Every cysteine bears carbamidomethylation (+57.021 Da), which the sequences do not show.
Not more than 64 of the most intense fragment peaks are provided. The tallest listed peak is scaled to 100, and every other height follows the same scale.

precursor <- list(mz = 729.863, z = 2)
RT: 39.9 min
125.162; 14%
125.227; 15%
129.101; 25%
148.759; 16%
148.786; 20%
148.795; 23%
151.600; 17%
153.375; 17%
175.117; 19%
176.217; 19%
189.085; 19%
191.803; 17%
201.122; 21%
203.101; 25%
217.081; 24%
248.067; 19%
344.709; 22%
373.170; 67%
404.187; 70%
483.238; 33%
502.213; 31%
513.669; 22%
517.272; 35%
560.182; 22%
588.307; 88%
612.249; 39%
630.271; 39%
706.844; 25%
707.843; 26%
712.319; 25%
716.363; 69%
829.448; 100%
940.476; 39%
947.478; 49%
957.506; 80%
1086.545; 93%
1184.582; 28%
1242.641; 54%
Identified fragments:
175.117  y1 +R
404.187  y3 +ND
517.272  y4 +L
588.307  y5 +A
716.363  y6 +Q
829.448  y7 +L
957.506  y8 +Q
1086.545  y9 +E
1242.641  y10 +K[Formyl]
217.081  b2 +SE
373.170  b3 +K[Formyl]
502.213  b4 +E
630.271  b5 +Q
940.476  y8-NH3
189.085  a2
Leading candidate: SEK[Formyl]EQLQALNDR (probable, 90%)
Modified residues: formylation on K3
Molecular formula: C59H99N19O24
Explained intensity: 61%
Bonds covered: 9 of 11
Protein: Neurofilament heavy polypeptide (NEFH, P12036)
Location: 96-107
Order not fixed by the main ion series: S1-E2, N10-D11

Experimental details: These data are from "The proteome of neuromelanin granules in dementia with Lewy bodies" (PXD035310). This sample is of Homo sapiens origin. Proteolysis was carried out with trypsin. Fragmentation: HCD; instrument: Orbitrap Fusion Lumos.